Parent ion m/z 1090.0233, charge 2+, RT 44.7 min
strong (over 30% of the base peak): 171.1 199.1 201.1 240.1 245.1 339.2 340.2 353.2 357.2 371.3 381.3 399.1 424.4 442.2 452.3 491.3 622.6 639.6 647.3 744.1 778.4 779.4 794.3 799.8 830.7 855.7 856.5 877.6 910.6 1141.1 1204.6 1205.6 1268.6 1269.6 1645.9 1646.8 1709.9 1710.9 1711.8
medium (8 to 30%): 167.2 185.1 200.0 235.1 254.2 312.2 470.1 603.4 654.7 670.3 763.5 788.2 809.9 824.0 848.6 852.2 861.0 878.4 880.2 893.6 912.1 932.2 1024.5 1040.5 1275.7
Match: VVISAPSADAPM(+15.99)FVMGVNDDK (prob. 90%) or VVISAPSADAPMFVM(+15.99)GVNDDK (prob. 10%)
Monoisotopic mass: 2178.0337 Da
Intensity explained: 45%
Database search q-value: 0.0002
Organism: Ruminiclostridium cellulolyticum
Fragment ions (first sequence): 171.1 -> a2, 199.1 -> b2, 312.2 -> b3, 371.3 -> a4, 381.3 -> b4-H2O, 452.3 -> b5-H2O, 470.1 -> b5, 491.3 -> y4, 647.3 -> y6, 670.3 -> y12 2+, 763.5 -> y14 2+, 778.4 -> y7, 779.4 -> y7 13C, 855.7 -> y16 2+, 877.6 -> y8, 878.4 -> y8 13C, 893.6 -> b10-H2O, 1024.5 -> y9, 1040.5 -> y20 2+, 1268.6 -> y11, 1269.6 -> y11 13C, 1709.9 -> y16, 1710.9 -> y16 13C

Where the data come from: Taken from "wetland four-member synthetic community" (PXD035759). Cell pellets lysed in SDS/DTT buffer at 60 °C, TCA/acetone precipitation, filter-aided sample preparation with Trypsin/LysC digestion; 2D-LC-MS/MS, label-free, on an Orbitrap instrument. Experimental condition: organism: Ruminiclostridium cellulolyticum + Desulfovibrio vulgaris + Methanospirillum hungatei + Methanosaeta concilii; strain: H10 + Hildenborough + JF-1 + GP6; material: cells (quad-culture cell pellet); medium: modified VM medium with 10 g/L cellulose. Peptides were generated by digestion with trypsin. Acquisition: HCD on LTQ Orbitrap Elite. MS2 resolution: low (0.5 m/z tolerance).